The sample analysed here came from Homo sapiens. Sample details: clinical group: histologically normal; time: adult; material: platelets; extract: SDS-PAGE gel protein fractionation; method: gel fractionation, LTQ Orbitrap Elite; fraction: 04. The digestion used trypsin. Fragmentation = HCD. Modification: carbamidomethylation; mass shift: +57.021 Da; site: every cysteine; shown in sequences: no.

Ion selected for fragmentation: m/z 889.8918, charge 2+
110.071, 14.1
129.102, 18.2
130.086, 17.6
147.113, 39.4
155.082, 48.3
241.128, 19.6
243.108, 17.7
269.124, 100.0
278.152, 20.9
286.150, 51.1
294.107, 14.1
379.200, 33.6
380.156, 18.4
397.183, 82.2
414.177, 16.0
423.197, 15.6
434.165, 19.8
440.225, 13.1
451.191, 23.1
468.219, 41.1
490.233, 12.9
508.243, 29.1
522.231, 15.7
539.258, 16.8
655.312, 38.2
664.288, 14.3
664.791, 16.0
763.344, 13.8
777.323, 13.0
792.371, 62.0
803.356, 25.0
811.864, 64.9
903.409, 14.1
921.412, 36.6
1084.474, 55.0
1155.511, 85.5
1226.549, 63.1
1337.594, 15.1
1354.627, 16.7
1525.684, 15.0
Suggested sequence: [Acetyl]-NPGNQAAYEHFETMK (firm)
Modified residues: acetylation on the N-terminus | Chemical formula: C77H111N21O26S | Calculated mass: 1777.7730 Da | Mass error: -2.2 ppm | Explained intensity: 81% | Protein: Vinculin (VCL, P18206) | Location: 685-699 | Organism: Homo sapiens | Neutral mass: 1777.769 Da | Order taken from the database: G3-Q5
Labelled peaks: 269.124 [int PGN] | 1155.511 [y9+] | 397.183 [int PGNQ] | 811.864 [y14++] | 1226.549 [y10+] | 792.371 [y6+] | 1084.474 [y8+] | 155.082 [int PG] | 468.219 [int PGNQA] | 147.113 [y1+] | 655.312 [y5+] | 921.412 [y7+] | 379.200 [y3+] | 508.243 [y4+] | 803.356 [y14-NH3++] | 278.152 [y2+] | 129.102 [y1-H2O+] | 243.108 [int NQ] | 130.086 [y1-NH3+] | 539.258 [int PGNQAA] | 414.177 [int EHF] | 1337.594 [y11-NH3+] | 1525.684 [y13+] | 903.409 [y7-H2O+] | 294.107 [b3-NH3+] | 110.071 [imm(H)] | 763.344 [y13++] | 490.233 [y4-H2O+]